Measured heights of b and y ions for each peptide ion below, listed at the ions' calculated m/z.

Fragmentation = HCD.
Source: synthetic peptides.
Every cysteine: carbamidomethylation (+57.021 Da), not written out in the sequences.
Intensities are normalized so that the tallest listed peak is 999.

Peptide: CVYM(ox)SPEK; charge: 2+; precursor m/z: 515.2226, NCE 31
> (147.1128 80) y1
> (260.1064 260) b2
> (276.1554 40) y2
> (373.2082 240) y3
> (385.6731 40) y6(2+)
> (423.1697 50) b3
> (460.2402 200) y4
> (607.2756 180) y5
> (657.2371 10) b5
> (754.2899 20) b6
> (770.3389 999) y6
> (869.4073 110) y7
> (883.3325 10) b7

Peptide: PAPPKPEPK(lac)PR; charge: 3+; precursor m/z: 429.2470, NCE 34
> (136.5895 2) y2(2+)
> (169.0972 255) b2
> (175.1190 68) y1
> (266.1499 42) b3
> (272.1717 120) y2
> (285.1739 97) y4(2+)
> (363.2027 22) b4
> (398.2216 103) y6(2+)
> (462.2691 76) y7(2+)
> (472.2878 38) y3
> (510.7955 78) y8(2+)
> (559.3218 514) y9(2+)
> (569.3406 720) y4
> (594.8404 23) y10(2+)
> (698.3832 107) y5
> (717.3930 4) b7
> (795.4359 999) y6
> (923.5309 115) y7
> (1020.5837 316) y8

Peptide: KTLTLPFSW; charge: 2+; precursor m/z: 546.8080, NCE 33
> (205.0972 899) y1
> (230.1499 30) b2
> (292.1292 999) y2
> (327.7129 60) b6(2+)
> (343.2340 70) b3
> (439.1976 50) y3
> (444.2816 80) b4
> (444.7631 10) b8(2+)
> (536.2504 400) y4
> (557.3657 649) b5
> (649.3344 70) y5
> (654.4185 60) b6
> (801.4869 380) b7
> (888.5189 280) b8

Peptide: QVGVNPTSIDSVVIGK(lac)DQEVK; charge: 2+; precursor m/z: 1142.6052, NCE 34
> (147.1128 215) y1
> (228.1343 351) b2
> (246.1812 109) y2
> (285.1557 343) b3
> (498.2671 135) b5
> (503.2824 182) y4
> (618.3093 283) y5
> (875.4469 999) y7
> (988.5309 743) y8
> (1087.5994 556) y9
> (1273.6998 255) y11
> (1388.7268 359) y12
> (1501.8108 175) y13
> (1588.8429 136) y14
> (1786.9432 172) y16

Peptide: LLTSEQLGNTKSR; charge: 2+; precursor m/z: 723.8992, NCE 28
> (175.1190 55) y1
> (227.1754 278) b2
> (262.1510 111) y2
> (328.2231 111) b3
> (491.2936 55) y4
> (560.2913 222) y10(2+)
> (605.3365 55) y5
> (610.8151 999) y11(2+)
> (662.3580 611) y6
> (667.3572 278) y12(2+)
> (672.3563 111) b6
> (775.4421 333) y7
> (903.5007 333) y8
> (1032.5432 166) y9
> (1119.5753 278) y10
> (1220.6229 444) y11

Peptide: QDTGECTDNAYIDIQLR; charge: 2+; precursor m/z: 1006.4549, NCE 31
> (175.1190 170) y1
> (244.0928 200) b2
> (288.2030 200) y2
> (345.1405 130) b3
> (402.1619 90) b4
> (416.2616 470) y3
> (529.3456 729) y4
> (531.2045 160) b5
> (644.3726 999) y5
> (691.2352 60) b6
> (757.4567 719) y6
> (792.2828 20) b7
> (907.3098 20) b8
> (920.5200 949) y7
> (991.5571 519) y8
> (1021.3527 30) b9
> (1105.6000 549) y9
> (1220.6270 460) y10
> (1321.6747 549) y11
> (1481.7053 400) y12
> (1610.7479 60) y13
> (1667.7694 120) y14